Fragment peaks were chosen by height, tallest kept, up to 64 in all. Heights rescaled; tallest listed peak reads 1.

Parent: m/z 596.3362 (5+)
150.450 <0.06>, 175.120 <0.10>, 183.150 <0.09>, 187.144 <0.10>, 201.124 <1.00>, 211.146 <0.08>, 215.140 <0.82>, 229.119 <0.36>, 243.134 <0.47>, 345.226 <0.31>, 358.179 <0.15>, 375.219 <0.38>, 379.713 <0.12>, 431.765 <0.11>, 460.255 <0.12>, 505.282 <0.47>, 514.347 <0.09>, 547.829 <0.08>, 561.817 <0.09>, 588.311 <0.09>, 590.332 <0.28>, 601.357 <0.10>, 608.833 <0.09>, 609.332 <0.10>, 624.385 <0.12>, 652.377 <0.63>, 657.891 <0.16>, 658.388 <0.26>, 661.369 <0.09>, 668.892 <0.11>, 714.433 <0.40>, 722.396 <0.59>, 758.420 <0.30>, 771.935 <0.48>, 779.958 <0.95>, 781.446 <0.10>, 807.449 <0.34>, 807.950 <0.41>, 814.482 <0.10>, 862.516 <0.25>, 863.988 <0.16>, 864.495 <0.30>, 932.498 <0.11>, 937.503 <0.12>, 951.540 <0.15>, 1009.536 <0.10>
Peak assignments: y1 +R (175.12), y3 +GL (345.23), y4 +N[+0.9840] (460.26), y5 +Q (588.31), y7 +LI (814.48), y8 +H (951.54), y10(2+) +HQ (608.83), y13(2+) +GAV (722.40), y14(2+) +V (771.94), y15(2+) +A (807.45), y16(2+) +L (863.99), y17(2+) +M[+15.9949] (937.50), b2 +LE (243.13), a2 (215.14), internal PIM[+15.9949] (358.18), internal PTRPSI (652.38), y10(2+) iso1 (609.33), y15(2+) iso1 (807.95), y16(2+) iso1 (864.50)
Peptide: LEPTRPSIPIM[+15.9949]LAVGAVHQHLIQN[+0.9840]GLR
Match confidence: 95%
Runners-up: none found
Elemental formula: C132H221N39O37S; Monoisotopic mass: 2976.6331 Da; Precursor error: +3.9 ppm; Backbone bonds with an ion: 13 of 26; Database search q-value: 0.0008; Order not fixed by the main ion series: L1-E2, P3-I10, G15-V17, H18-Q19, G25-L26

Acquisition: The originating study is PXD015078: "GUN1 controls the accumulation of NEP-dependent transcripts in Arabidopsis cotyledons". The sample was prepared from Arabidopsis thaliana. Recorded for this sample: strain: Col-0; genotype: wild type; material: seedlings (cotyledons); treatment: none (no lincomycin); time: 6 days after sowing; extract: soluble protein fraction. Digestion enzyme: trypsin. The spectra were recorded on Q Exactive.